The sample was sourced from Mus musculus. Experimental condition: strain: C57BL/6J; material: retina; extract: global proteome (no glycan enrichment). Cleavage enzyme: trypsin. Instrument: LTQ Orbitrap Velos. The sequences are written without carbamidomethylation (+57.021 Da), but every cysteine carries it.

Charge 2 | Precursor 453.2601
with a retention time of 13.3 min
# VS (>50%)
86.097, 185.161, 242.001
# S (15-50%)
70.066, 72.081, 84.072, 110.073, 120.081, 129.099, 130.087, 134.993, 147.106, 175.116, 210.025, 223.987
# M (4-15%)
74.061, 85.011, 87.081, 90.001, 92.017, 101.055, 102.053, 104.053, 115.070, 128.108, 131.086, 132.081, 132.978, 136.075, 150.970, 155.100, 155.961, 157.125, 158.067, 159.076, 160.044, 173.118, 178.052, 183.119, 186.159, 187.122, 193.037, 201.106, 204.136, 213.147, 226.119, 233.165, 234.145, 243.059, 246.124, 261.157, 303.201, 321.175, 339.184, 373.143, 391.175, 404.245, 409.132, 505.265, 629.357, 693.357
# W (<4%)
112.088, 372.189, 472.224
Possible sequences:
1. VIASMTVGK (40%)
2. VIAAM[+15.9949]TVGK (15%)
Measured neutral mass: 904.506 Da
Fragment ions (top candidate): [(86.097, "immonium L/I"), (185.161, "a2"), (72.081, "immonium V"), (130.087, "y1-NH3"), (204.136, "y2"), (303.201, "y3"), (104.053, "immonium M"), (693.357, "y7"), (404.245, "y4"), (74.061, "immonium T")]